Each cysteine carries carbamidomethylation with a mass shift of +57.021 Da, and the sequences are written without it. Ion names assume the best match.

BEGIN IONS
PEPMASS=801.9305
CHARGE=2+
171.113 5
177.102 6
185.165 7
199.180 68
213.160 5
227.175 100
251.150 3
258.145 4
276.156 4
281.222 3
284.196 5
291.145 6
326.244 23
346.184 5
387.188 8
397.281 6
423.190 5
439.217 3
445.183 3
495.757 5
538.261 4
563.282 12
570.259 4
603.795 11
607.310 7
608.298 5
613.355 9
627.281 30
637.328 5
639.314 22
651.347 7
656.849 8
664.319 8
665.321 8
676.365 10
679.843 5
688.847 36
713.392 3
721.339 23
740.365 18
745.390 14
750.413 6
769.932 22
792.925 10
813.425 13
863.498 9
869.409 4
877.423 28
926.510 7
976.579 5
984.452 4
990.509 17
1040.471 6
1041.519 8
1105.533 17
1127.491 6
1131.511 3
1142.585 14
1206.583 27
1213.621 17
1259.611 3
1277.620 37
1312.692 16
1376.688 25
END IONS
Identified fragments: y2+ +EK (276.16); y3+ +M[+15.9949] (423.19); y4+ +F (570.26); y5+ +G (627.28); y6+ +L (740.37); y7+ +H (877.42); y7++ (439.22); y8+ +I (990.51); y8++ (495.76); y9+ +D (1105.53); y10+ +T (1206.58); y10++ (603.80); y11+ +A (1277.62); y11++ (639.31); y12+ +V (1376.69); y12++ (688.85); y13++ +L (745.39); b2+ +IL (227.18); b3+ +V (326.24); b4+ +A (397.28); b6+ +TD (613.36); b8+ +IH (863.50); b9+ +L (976.58); y2-H2O+ (258.15); y5-CH4SO+ (563.28); y6-CH4SO+ (676.37); y7-CH4SO+ (813.43); y8-CH4SO+ (926.51); y10-CH4SO+ (1142.59); y11-CH4SO+ (1213.62); y11-H2O+ (1259.61); y12-CH4SO+ (1312.69); y12-CH4SO++ (656.85); y12-H2O++ (679.84); y13-CH4SO++ (713.39); a2+ (199.18); parent-CH4SO++ (769.93); parent-H2O++ (792.93); internal VA (171.11); internal LV-CO (185.17); internal LV (213.16); internal IH (251.15); internal LVA (284.20); internal VATD (387.19)
First choice: ILVATDIHLGFM[+15.9949]EK
Match confidence: 0.99
Modifications: oxidation on M12; Chemical formula: C73H119N17O21S; Mass error: -1.4 ppm; Matched intensity: 85%; Bonds covered: 12 of 13; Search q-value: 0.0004

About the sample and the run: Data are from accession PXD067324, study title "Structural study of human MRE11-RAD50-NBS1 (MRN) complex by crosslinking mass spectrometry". The biological source of the sample is Homo sapiens. Sample conditions: material: purified recombinant MRN complex with ATM and DNA; strain: Expi293F (expression host); treatment: BS3 crosslinking with 80 bp dsDNA, ATP and ATM; extract: in-gel trypsin digest. Digested with trypsin. Instrument: Orbitrap Exploris 480. Peaks come from MaxQuant's processed lists, in which most multiply charged fragments are given as 1+.